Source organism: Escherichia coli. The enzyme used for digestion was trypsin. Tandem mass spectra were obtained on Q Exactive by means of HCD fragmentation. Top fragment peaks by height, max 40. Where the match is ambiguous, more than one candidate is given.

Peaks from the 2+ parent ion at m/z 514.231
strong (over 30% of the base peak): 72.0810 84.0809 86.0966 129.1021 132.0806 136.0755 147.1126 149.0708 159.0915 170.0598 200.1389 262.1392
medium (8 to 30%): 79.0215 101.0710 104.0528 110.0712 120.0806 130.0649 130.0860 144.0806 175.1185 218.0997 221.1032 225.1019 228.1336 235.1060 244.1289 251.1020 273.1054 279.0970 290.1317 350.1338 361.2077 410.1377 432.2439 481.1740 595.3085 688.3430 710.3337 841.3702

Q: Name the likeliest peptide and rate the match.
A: WMDYAVDK
Match confidence: 99%

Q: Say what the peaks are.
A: Imm-V 72.0810; Imm-K-NH3 84.0809; Imm-M 104.0528; y1-H2O 129.1021; y1-NH3 130.0860; Imm-Y 136.0755; y1 147.1126; Imm-W 159.0915; y2-H2O 244.1289; y2 262.1392; a2 290.1317; DYA internal 350.1338; y3 361.2077; MDY internal 410.1377; y4 432.2439; MDYA internal 481.1740; y5 595.3085; y6 710.3337; y7 841.3702

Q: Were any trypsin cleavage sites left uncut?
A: No.

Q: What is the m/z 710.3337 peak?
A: The ion y6 gives the peak at m/z 710.3337; it corresponds to the last 6 residues (DYAVDK), charge 1+.

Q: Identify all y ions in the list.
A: y1, y2, y3, y4, y5, y6 and y7.